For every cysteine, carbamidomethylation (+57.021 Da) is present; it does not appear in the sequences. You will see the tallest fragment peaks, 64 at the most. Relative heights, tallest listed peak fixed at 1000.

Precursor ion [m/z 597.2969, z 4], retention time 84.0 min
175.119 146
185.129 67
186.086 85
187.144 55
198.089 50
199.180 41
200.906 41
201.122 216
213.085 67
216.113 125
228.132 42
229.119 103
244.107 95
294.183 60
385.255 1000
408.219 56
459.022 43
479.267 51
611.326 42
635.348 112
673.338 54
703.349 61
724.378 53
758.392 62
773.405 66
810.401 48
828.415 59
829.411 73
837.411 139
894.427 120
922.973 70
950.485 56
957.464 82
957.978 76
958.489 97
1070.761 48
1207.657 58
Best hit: VEGWAGIEEAHKEISDGVANFK
Match probability: 0.90
Could also be: none close
Modified residues: none
Molecular formula: C106H160N28O35
Calculated monoisotopic mass: 2385.1601 Da
Bonds covered: 8 of 21
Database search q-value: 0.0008
Precursor neutral mass: 2385.158 Da
Order not fixed by the main ion series: V1-E2, G3-W4, A5-E13, S15-D16, G17-V18, F21-K22
Matched peaks:
- 201.122: a2+
- 228.132: GVA internal
- 229.119: b2+
- 294.183: y2+
- 408.219: y3+
- 479.267: y4+
- 635.348: y6+
- 810.401: b15-NH3++
- 828.415: y15-H2O++
- 837.411: y8+
- 950.485: y9+
- 957.978: y18++

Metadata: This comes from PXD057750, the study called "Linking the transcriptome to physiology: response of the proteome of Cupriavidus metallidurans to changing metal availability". Taxonomy: Cupriavidus metallidurans CH34. Experimental condition: medium: Tris-buffered mineral salt medium with sodium gluconate. Digestion: trypsin. Note that the data were acquired on Orbitrap Exploris 480 with HCD fragmentation.